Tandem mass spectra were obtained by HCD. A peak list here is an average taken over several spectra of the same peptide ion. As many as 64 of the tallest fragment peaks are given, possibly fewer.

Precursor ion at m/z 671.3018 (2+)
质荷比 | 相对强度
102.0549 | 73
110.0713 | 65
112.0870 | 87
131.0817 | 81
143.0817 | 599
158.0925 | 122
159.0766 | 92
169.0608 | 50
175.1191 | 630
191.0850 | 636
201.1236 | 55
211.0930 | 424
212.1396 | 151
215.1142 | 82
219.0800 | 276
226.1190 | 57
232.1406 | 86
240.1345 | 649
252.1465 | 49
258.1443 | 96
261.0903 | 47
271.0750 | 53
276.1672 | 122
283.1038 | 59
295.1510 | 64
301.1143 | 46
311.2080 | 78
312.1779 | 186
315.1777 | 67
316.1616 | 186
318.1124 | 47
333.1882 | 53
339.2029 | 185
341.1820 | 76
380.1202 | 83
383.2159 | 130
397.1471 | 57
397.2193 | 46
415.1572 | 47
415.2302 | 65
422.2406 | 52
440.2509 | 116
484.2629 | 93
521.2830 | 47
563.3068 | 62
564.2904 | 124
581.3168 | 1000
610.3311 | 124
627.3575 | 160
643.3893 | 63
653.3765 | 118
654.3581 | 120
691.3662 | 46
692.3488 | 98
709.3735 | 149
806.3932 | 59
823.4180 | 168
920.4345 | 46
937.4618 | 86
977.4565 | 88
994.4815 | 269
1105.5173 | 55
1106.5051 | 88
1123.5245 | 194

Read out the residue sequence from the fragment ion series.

Precursor neutral mass is 1340.589 Da (m/z 671.3018, charge state 2+).

y series read C-terminus first; origin at water plus a proton (19.018):
y1 175.1191: +156.1013 = R
y2 312.1779: +137.0588 = H
y3 383.2159: +71.0380 = A
y4 484.2629: +101.0470 = T
y5 581.3168: +97.0539 = P
y6 709.3735: +128.0567 = Q
y7 823.4180: +114.0445 = N
y8 937.4618: +114.0438 = N
y9 994.4815: +57.0197 = G
y10 1123.5245: +129.0430 = E
Subtract the last y ion from the whole peptide (MH+): 218.07 = a gap that could be A + M(+15.99), or M + S

Reading, N- to C-terminus: <218.07>EGNNQPTAHR (unresolved stretches are given as masses).

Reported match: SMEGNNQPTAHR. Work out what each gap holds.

SM weighs 218.073, for the gap of 218.07.
Its calculated mass is 1340.589 Da, and the precursor gives 1340.589.

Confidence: firm, 99%
Peak identities:
m/z 102.0549: immonium E
m/z 110.0713: immonium H
m/z 112.0870: immonium R-NH3
m/z 158.0925: y1-NH3
m/z 175.1191: y1
m/z 191.0850: a2
m/z 219.0800: b2
m/z 226.1190: internal QP
m/z 261.0903: internal ME
m/z 283.1038: internal EGN-H2O
m/z 295.1510: y2-NH3
m/z 301.1143: internal EGN
m/z 312.1779: y2
m/z 318.1124: internal MEG
m/z 383.2159: y3
m/z 415.1572: internal EGNN
m/z 484.2629: y4
m/z 563.3068: y5-H2O
m/z 564.2904: y5-NH3
m/z 581.3168: y5
m/z 691.3662: y6-H2O
m/z 692.3488: y6-NH3
m/z 709.3735: y6
m/z 806.3932: y7-NH3
m/z 823.4180: y7
m/z 920.4345: y8-NH3
m/z 937.4618: y8
m/z 977.4565: y9-NH3
m/z 994.4815: y9
m/z 1105.5173: y10-H2O
m/z 1106.5051: y10-NH3
m/z 1123.5245: y10